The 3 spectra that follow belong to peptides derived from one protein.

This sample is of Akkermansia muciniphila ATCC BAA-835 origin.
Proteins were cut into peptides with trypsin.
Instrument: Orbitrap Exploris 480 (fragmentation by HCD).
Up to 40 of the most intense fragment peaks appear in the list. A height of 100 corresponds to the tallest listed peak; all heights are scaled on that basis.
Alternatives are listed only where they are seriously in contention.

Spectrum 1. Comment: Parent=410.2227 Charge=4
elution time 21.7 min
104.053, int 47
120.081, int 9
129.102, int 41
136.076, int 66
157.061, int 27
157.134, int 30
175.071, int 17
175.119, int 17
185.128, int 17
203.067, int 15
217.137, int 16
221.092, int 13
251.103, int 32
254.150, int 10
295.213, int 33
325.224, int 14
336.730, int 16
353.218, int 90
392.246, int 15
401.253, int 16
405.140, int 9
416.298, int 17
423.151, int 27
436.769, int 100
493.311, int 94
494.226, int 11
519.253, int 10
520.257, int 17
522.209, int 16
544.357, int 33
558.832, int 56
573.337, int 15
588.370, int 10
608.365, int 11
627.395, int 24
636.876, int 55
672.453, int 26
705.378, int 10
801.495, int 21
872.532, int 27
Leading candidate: SDYGVMLAEKQKLR [99%]
Fragment assignments:
Imm-M 104.05
Imm-Y 136.08
int LA-CO 157.13
a2 175.07
y1 175.12
int LA 185.13
b2 203.07
int YG 221.09
y5^2+ 336.73
y6-H2O^2+ 392.25
y6^2+ 401.25
b4-H2O 405.14
y3 416.30
b4 423.15
y7^2+ 436.77
y8^2+ 493.31
y4 544.36
y9^2+ 558.83
y10^2+ 608.37
y11^2+ 636.88
y5 672.45
y6 801.50
y7 872.53

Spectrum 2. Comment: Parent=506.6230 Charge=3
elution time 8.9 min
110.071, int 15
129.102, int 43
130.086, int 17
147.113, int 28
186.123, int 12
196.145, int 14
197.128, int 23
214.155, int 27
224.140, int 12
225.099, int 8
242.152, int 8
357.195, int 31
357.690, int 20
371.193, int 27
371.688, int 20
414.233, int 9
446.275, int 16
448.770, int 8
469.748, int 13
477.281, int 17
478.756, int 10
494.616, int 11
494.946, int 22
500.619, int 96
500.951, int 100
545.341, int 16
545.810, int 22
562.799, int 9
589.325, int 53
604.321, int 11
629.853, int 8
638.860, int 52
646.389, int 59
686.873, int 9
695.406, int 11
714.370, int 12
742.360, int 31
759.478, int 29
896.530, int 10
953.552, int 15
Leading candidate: QLVSHGHITVNGKK [99%]
Fragment assignments:
Imm-H 110.07
y1-H2O 129.10
y1-NH3 130.09
y1 147.11
int GK 186.12
a2 214.16
b2-H2O 224.14
int SH 225.10
b2 242.15
b7-H2O^2+ 371.19
b7-NH3^2+ 371.69
y4 446.28
y8^2+ 448.77
y9^2+ 477.28
b9-NH3^2+ 478.76
precursor-H2O^3+ 500.62
precursor-NH3^3+ 500.95
y5 545.34
y10^2+ 545.81
y11^2+ 589.33
b6-H2O 604.32
y12-H2O^2+ 629.85
y12^2+ 638.86
y6 646.39
y13^2+ 695.41
b7-NH3 742.36
y7 759.48
y8 896.53
y9 953.55

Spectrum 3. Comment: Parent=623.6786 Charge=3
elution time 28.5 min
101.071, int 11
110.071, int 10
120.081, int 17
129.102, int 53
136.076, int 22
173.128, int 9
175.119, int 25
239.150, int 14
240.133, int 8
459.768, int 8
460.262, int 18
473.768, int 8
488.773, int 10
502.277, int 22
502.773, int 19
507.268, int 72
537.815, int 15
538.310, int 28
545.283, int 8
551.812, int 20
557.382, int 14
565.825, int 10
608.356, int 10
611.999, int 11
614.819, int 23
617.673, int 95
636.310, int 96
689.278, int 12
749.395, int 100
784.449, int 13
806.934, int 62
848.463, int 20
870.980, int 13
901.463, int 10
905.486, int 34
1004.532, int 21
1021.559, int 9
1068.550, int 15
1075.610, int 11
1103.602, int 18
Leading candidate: QKLRFQYGVLEGQFR [99%]
Fragment assignments:
a1 101.07
b2-H2O^2+ 120.08
Imm-Y 136.08
y1 175.12
b2-H2O 239.15
b2-NH3 240.13
b7-H2O^2+ 473.77
b8-H2O^2+ 502.28
b8-NH3^2+ 502.77
y4 507.27
b9-H2O^2+ 551.81
b10-H2O^2+ 608.36
precursor-H2O^3+ 617.67
y5 636.31
y6 749.40
b6-NH3 784.45
y13^2+ 806.93
y7 848.46
y14^2+ 870.98
y8 905.49
b8-NH3 1004.53
b8 1021.56
y9 1068.55
b9-NH3 1103.60

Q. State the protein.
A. Small ribosomal subunit protein uS4 (rpsD, B2UNG3).

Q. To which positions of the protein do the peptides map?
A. SDYGVMLAEKQKLR (46-59), QKLRFQYGVLEGQFR (56-70), QLVSHGHITVNGKK (113-126).

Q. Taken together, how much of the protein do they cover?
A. Coverage by residue: 39 of 203 (19%).